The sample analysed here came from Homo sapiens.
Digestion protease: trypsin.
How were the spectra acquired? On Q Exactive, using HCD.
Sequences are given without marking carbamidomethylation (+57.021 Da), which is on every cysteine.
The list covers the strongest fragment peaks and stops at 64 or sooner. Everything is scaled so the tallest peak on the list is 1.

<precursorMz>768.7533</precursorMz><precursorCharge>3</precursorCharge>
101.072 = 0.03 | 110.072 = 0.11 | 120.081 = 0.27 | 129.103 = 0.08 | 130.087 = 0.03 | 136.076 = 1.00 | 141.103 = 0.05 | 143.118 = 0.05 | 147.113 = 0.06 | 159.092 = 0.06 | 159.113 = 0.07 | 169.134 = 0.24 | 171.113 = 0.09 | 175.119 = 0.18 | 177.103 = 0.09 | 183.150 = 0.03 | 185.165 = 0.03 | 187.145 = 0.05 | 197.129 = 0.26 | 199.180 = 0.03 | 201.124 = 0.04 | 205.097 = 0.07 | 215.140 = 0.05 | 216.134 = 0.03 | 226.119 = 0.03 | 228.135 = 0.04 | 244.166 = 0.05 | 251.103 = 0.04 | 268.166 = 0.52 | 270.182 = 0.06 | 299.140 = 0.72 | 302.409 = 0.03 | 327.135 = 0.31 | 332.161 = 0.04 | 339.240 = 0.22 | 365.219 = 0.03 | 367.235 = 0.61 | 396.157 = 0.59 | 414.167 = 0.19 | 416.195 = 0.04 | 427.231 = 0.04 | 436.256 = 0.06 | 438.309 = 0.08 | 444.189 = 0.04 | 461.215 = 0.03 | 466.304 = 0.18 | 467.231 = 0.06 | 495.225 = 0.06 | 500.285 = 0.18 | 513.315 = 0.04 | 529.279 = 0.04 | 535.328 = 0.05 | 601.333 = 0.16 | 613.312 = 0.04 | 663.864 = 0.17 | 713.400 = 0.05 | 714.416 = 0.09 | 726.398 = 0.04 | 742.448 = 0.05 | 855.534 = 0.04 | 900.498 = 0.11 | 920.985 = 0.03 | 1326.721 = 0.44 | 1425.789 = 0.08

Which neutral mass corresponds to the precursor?
The neutral mass is 2303.238 Da, from (m/z − 1.00728) × 3.

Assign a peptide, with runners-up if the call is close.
{"YYSVPVAVVPSK(gg)WITPLDR": 0.99}

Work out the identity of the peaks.
175.119 → y1 +R
500.285 → y4 +PLD
601.333 → y5 +T
714.416 → y6 +I
900.498 → y7 +W
1326.721 → y10 +PSK(gg)
663.864 → y10²⁺
1425.789 → y11 +V
713.400 → y11²⁺
327.135 → b2 +YY
414.167 → b3 +S
396.157 → b3-H2O
495.225 → b4-H2O
299.140 → a2
143.118 → int(VA-CO)
169.134 → int(VP-CO)
171.113 → int(VA)
187.145 → int(IT-CO)
197.129 → int(VP)
215.140 → int(IT)
251.103 → int(YS)
268.166 → int(PVA)
270.182 → int(VAV)
367.235 → int(VPVA)
427.231 → int(PSK(gg))
466.304 → int(PVAVV)
613.312 → int(PSK(gg)W)
726.398 → int(PSK(gg)WI)
136.076 → imm(Y)
159.092 → imm(W)